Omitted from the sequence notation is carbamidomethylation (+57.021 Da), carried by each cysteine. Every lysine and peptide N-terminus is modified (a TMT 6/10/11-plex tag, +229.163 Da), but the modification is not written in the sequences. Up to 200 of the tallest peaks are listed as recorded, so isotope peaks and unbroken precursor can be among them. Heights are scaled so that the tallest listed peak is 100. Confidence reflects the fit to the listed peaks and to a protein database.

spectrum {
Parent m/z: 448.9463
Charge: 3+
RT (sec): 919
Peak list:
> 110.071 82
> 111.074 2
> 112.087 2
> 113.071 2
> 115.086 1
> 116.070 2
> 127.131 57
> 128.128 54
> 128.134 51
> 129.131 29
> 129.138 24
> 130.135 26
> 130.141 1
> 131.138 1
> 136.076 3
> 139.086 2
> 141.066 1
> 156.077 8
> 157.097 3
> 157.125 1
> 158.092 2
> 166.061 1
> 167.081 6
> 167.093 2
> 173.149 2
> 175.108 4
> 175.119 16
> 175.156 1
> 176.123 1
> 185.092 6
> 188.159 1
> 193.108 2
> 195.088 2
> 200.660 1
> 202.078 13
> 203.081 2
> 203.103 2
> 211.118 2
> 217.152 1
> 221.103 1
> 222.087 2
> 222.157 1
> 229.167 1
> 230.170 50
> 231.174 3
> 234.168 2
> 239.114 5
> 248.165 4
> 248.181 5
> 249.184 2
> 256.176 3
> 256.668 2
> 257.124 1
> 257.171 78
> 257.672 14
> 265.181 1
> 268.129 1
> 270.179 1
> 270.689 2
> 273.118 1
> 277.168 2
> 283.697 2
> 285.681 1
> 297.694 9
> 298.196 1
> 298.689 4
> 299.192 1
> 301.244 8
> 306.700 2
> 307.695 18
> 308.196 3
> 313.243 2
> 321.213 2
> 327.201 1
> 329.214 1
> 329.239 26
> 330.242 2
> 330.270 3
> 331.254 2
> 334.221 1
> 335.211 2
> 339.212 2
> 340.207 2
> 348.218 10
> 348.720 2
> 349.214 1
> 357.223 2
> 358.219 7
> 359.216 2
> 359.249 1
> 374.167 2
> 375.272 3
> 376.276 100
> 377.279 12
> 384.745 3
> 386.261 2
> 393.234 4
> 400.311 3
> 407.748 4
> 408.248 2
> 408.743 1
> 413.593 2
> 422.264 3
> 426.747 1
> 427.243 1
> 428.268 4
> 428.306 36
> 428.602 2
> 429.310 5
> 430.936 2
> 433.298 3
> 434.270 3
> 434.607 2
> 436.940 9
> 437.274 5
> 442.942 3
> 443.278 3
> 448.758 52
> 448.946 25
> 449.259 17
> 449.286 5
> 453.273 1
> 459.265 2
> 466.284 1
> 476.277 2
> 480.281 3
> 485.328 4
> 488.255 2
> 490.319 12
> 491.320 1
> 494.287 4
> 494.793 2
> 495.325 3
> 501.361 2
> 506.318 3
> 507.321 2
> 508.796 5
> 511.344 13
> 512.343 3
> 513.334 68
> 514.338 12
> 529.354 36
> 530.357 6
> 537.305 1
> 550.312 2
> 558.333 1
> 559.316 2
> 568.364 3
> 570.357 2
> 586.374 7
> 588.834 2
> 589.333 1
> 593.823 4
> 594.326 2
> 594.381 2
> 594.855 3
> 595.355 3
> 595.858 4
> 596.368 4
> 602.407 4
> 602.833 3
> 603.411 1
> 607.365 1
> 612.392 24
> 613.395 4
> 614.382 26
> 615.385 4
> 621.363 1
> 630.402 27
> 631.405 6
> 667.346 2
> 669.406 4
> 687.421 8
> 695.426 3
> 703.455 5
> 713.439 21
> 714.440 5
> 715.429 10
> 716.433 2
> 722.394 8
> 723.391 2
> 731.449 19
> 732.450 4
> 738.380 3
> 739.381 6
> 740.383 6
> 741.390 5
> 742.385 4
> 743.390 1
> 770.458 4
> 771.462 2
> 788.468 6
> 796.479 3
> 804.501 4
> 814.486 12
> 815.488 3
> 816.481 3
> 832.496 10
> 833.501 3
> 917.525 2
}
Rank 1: VVTTTTHK
Confidence: secure, 99%
PTMs: only the fixed ones
Matched intensity: 72%
Backbone bonds with an ion: 7 of 7
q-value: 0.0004
Observed mass: 1343.817 Da
Cleavage: one end was not made by the enzyme
Order not shown by the fragments: none
Assigned peaks: 110.071 = imm H, 111.074 = imm H isotope, 127.131 = reporter ion, 128.128 = reporter ion, 128.134 = reporter ion, 129.131 = reporter ion, 129.138 = reporter ion, 130.135 = reporter ion, 130.141 = reporter ion, 131.138 = reporter ion, 175.108 = int. TT-CO, 185.092 = int. TT-H2O, 203.103 = int. TT, 211.118 = int. TH-CO, 221.103 = int. TH-H2O, 230.170 = cleaved tag, 231.174 = cleaved tag isotope, 239.114 = int. TH, 257.171 = y(2)++, 257.672 = y(2)++ isotope, 298.689 = y(3)-H2O++, 299.192 = y(3)-H2O++ isotope, 301.244 = a(1), 307.695 = y(3)++, 308.196 = y(3)++ isotope, 329.239 = b(1), 330.242 = b(1) isotope, 349.214 = y(4)-H2O++, 358.219 = y(4)++, 359.249 = y(1)-NH3, 376.276 = y(1), 377.279 = y(1) isotope, 400.311 = a(2), 408.743 = y(5)++, 428.306 = b(2), 429.310 = b(2) isotope, 442.942 = precursor-H2O+++, 443.278 = precursor-H2O+++ isotope, 448.946 = precursor+++, 459.265 = y(6)++, 476.277 = b(7)-H2O++, 495.325 = y(2)-H2O, 501.361 = a(3), 508.796 = y(7)++, 511.344 = b(3)-H2O, 512.343 = b(3)-H2O isotope, 513.334 = y(2), 514.338 = y(2) isotope, 529.354 = b(3), 530.357 = b(3) isotope, 596.368 = y(3)-H2O, 602.407 = a(4), 603.411 = a(4) isotope, 612.392 = b(4)-H2O, 613.395 = b(4)-H2O isotope, 614.382 = y(3), 615.385 = y(3) isotope, 630.402 = b(4), 631.405 = b(4) isotope, 703.455 = a(5), 713.439 = b(5)-H2O, 714.440 = b(5)-H2O isotope, 715.429 = y(4), 716.433 = y(4) isotope, 731.449 = b(5), 732.450 = b(5) isotope, 804.501 = a(6), 814.486 = b(6)-H2O, 815.488 = b(6)-H2O isotope, 816.481 = y(5), 832.496 = b(6), 833.501 = b(6) isotope, 917.525 = y(6)

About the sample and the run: The sample originates from Chryseobacterium sp. P567. Experimental condition: strain: WX1; material: cells; time: 24 h; medium: doxycycline degradation medium. The sample was digested using trypsin. Spectra were acquired by HCD fragmentation; the instrument was Orbitrap Exploris 480.